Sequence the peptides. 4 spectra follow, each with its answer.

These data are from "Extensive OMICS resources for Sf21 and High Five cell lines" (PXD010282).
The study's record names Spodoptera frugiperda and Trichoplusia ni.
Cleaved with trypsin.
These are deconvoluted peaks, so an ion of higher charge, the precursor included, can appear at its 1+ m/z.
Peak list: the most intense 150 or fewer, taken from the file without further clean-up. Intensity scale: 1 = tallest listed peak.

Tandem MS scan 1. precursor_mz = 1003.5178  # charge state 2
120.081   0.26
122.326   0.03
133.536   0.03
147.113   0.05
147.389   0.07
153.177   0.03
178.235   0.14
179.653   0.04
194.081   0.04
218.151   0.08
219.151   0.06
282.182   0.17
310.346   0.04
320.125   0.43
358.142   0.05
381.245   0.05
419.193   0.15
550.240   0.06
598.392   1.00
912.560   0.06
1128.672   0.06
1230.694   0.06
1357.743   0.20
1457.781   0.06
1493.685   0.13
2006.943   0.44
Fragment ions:
- y1, 147.113
- y2, 218.151
- y6, 598.392
- y9, 912.560
- y13, 1357.743
- b3, 320.125
- b4, 419.193
- b5, 550.240
- internal IPA, 282.182
- F immonium, 120.081
Best hit: GDFVMVETSQSNIPALVAK (prob. 90%)

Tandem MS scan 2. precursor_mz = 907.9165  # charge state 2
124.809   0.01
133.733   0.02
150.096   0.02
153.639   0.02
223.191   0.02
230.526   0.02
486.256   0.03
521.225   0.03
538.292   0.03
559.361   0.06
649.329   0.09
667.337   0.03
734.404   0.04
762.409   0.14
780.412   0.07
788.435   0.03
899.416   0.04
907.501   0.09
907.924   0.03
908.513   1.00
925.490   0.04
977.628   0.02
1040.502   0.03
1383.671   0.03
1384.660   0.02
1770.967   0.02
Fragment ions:
- y5, 559.361
- y7, 788.435
- y8, 925.490
- y9, 1040.502
- prec-17^2, 899.416
Best hit: GSSSLDNNDHNDGLLTR (prob. 90%)

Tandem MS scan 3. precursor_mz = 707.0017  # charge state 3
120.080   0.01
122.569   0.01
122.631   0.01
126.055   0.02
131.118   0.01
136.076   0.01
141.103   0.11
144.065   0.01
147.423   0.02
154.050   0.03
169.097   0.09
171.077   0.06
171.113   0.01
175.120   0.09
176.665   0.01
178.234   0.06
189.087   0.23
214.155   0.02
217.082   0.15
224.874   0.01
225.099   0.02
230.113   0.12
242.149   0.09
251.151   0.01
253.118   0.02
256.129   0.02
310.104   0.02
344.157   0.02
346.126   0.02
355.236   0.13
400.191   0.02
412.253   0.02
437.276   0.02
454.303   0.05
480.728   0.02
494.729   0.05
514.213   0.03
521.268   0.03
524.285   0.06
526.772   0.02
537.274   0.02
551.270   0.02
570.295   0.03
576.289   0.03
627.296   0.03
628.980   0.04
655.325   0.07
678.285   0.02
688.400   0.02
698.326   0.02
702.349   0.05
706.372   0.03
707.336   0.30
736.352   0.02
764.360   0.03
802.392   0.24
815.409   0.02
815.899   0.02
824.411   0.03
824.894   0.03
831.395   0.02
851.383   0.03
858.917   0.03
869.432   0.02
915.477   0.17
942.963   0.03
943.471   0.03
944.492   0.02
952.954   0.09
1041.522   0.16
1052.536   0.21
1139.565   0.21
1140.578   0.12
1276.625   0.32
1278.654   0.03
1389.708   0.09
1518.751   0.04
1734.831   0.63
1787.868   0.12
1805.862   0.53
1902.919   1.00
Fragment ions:
- y1, 175.120
- y4, 524.285
- y5, 655.325
- y6, 802.392
- y7, 915.477
- y8, 1052.536
- y8^2, 526.772
- y9, 1139.565
- y10, 1276.625
- y11, 1389.708
- y12, 1518.751
- y13^2, 824.411
- y14, 1734.831
- y15, 1805.862
- y16, 1902.919
- b2, 217.082
- y14-18^2, 858.917
- y15-18, 1787.868
- y16-18^2, 942.963
- a2, 189.087
- internal PA-28, 141.103
- internal PA, 169.097
- internal HS, 225.099
- internal LH, 251.151
- internal PAS, 256.129
- internal SEE, 346.126
- internal PASEE, 514.213
- internal PASEEL, 627.296
- F immonium, 120.080
- Y immonium, 136.076
- y16-18^2+i, 943.471
Best hit: SEPASEELHSHLFMSYVR (prob. 99%)

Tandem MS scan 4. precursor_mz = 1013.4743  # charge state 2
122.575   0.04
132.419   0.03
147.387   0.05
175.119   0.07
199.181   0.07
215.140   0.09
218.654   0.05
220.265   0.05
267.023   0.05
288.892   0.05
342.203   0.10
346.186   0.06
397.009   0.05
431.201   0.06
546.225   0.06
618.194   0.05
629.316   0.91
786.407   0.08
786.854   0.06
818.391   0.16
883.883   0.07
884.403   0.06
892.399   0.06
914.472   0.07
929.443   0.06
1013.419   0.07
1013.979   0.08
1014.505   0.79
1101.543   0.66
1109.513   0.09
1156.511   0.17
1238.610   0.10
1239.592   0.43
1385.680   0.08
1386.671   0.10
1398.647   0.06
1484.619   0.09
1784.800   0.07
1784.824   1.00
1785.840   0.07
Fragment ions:
- y1, 175.119
- y3, 346.186
- y5, 629.316
- y10, 1101.543
- y11, 1238.610
- y12, 1385.680
- y16^2, 892.399
- y16-17^2, 883.883
- a2, 215.140
Best hit: IEPDGEFHSTQGVPWGNR (prob. 90%)